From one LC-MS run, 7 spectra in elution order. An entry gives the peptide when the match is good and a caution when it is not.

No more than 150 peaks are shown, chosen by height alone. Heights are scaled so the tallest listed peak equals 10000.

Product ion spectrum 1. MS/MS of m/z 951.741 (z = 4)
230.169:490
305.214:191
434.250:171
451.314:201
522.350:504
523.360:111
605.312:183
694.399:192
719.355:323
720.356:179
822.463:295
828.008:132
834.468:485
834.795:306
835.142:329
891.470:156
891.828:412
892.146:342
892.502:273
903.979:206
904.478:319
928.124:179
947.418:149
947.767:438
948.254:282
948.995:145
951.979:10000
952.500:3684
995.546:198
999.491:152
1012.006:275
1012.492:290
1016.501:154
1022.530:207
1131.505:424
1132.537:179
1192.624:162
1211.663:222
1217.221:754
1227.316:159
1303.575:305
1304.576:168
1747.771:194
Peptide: (+304.21)-EGNNPAEN(+0.98)GDAK(+304.21)TDQAQK(+304.21)AEGAGDAK(+304.21) - 80%
Assigned peaks: 434.250: b1 | 451.314: y1 | 522.350: y2 | 605.312: b3 | 694.399: y4 | 719.355: b4 | 720.356: b4 13C | 822.463: y6 | 834.468: y16(3+) | 834.795: y16(3+) 13C | 891.828: y18(3+) | 928.124: b18(3+) | 948.995: y13(2+) | 1012.006: b14(2+) | 1016.501: b7 | 1022.530: y8 | 1131.505: b8 | 1303.575: b10 | 1304.576: b10 13C

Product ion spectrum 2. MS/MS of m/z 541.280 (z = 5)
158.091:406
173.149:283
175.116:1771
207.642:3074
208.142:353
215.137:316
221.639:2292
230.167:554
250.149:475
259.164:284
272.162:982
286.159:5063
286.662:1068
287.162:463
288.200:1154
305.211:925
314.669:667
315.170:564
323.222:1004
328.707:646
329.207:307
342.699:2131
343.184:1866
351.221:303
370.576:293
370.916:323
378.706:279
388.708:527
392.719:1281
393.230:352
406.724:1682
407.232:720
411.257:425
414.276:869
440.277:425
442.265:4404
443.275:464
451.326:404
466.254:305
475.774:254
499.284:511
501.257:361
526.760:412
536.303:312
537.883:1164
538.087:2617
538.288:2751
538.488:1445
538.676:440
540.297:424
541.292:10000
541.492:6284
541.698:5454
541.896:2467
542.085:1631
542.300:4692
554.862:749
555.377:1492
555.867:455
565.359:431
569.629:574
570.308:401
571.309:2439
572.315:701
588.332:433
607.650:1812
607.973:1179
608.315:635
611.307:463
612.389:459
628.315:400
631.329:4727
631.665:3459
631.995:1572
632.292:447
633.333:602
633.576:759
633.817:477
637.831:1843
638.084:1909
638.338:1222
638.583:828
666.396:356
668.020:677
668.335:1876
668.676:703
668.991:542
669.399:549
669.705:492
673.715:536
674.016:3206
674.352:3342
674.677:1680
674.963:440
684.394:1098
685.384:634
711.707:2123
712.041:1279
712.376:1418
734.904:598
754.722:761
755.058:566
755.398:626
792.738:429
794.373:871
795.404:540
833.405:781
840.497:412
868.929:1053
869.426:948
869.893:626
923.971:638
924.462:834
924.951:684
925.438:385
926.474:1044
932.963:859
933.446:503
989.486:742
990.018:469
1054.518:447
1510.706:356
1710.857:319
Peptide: unidentified

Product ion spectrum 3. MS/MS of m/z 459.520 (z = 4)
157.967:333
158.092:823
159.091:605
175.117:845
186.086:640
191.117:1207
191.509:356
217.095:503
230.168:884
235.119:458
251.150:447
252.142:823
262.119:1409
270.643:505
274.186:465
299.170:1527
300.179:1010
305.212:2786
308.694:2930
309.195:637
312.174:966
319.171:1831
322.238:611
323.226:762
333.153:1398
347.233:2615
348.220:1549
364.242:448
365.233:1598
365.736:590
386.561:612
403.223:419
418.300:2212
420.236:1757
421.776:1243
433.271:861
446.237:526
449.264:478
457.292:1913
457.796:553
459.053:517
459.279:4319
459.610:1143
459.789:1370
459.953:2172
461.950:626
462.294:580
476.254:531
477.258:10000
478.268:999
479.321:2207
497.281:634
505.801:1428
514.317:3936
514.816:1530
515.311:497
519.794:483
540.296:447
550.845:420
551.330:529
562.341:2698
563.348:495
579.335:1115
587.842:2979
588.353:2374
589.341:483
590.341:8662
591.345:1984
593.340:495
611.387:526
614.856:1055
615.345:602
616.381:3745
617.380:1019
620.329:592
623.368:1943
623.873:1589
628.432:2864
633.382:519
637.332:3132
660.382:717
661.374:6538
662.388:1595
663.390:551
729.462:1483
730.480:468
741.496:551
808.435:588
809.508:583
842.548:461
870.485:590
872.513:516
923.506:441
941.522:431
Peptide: no peptide assigned

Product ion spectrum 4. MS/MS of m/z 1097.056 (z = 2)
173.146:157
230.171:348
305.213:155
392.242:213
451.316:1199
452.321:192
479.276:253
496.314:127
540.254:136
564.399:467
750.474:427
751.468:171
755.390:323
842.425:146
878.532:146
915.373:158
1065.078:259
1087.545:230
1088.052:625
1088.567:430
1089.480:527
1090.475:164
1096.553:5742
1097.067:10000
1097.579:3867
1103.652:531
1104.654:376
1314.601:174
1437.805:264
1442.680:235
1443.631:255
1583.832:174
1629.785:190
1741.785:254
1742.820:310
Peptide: (+304.21)-SSFESSC(+57.02)PQQWIK(+304.21) picked at isotope +1 - 99%
Mods: a TMTpro tag on the N-terminus, carbamidomethylation on C7 and a TMTpro tag on K13
Assigned peaks: 305.213: tag ion | 392.242: b1 | 451.316: y1 | 452.321: y1 13C | 479.276: b2 | 540.254: int(PQQW) | 564.399: y2 | 750.474: y3 | 755.390: b4 | 842.425: b5 | 878.532: y4 | 1087.545: p-H2O(2+) | 1088.052: p-NH3(2+) | 1089.480: b7 | 1090.475: b7 13C | 1103.652: y6 | 1104.654: y6 13C | 1314.601: b9 | 1442.680: b10 | 1741.785: b12

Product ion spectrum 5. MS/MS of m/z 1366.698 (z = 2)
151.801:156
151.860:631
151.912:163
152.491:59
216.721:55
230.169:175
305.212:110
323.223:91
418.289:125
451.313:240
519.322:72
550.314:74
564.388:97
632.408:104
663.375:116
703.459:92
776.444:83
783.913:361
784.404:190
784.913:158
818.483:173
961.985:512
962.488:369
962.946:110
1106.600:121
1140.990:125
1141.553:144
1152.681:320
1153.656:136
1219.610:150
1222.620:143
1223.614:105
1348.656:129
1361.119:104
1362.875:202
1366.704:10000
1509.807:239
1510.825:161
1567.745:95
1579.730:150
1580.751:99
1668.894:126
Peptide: (+304.21)-MNLSEEVDLEDYVARPDK(+304.21) picked at isotope +1 - 60%
Assigned peaks: 305.212: tag ion | 451.313: y1 | 663.375: b3 | 1509.807: y10 | 1579.730: b11

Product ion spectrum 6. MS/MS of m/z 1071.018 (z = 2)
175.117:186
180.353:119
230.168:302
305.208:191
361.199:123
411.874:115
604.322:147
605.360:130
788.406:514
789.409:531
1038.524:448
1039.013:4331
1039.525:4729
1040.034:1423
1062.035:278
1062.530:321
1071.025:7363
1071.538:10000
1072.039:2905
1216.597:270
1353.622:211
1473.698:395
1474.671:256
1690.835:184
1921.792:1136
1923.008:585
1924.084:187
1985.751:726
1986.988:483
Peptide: (+304.21)-M(+15.99)TDQEAIQ(+0.98)DLWQWR - 40%; alternatively (+304.21)-M(+15.99)TDQEAIQDLWQWR picked at isotope +1 - 15%; alternatively (+304.21)-M(+15.99)TDQEAIQDLWQ(+0.98)WR - 5%
Assigned peaks under the best match: 175.117: y1 | 361.199: y2 | 604.322: b3-CH4SO | 788.406: y5 | 1039.013: p-CH4SO(2+) | 1216.597: y9 | 1353.622: b9 | 1473.698: y11

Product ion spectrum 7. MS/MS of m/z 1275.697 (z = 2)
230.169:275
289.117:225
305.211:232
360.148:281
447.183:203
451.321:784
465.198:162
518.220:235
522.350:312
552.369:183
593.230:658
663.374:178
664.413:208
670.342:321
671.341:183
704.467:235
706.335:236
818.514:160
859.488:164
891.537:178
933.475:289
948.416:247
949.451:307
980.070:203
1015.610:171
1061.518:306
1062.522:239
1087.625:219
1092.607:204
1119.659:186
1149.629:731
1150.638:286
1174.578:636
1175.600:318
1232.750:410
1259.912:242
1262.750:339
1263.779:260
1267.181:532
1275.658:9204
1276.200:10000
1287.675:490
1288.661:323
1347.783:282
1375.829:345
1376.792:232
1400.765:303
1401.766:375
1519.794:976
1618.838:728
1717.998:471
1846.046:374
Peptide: (+304.21)-SYDYDLIIIGGGSGGLAAAK(+304.21) picked at isotope +1 - 90%
Mods: a TMTpro tag on the N-terminus and a TMTpro tag on K20
Assigned peaks: 451.321: y1 | 522.350: y2 | 670.342: b3 | 671.341: b3 13C | 948.416: b5 | 1061.518: b6 | 1062.522: b6 13C | 1174.578: b7 | 1262.750: y12 | 1287.675: b8 | 1375.829: y13 | 1400.765: b9 | 1401.766: b9 13C

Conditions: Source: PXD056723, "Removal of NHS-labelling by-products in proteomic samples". Species listed for the study: Homo sapiens and Bos taurus. The study develops a post-labelling treatment to reverse over-labelling of serine, threonine and tyrosine residues by NHS-ester isobaric (TMT) reagents, aiming to improve identification and quantitation. A BSA/casein digest was treated with methanol, ammonium hydroxide, hydroxylamine or methylamine, and TMTpro-labelled Expi293 human cell peptides were quenched with Tris, hydroxylamine or methylamine, then pooled and phospho-enriched to test compatibility with phosphopeptides. Conditions of this sample: strain: Expi293; material: cell line tryptic peptides; treatment: Tris quench. Digest: trypsin. Acquisition details: instrument Orbitrap Ascend, fragmentation HCD.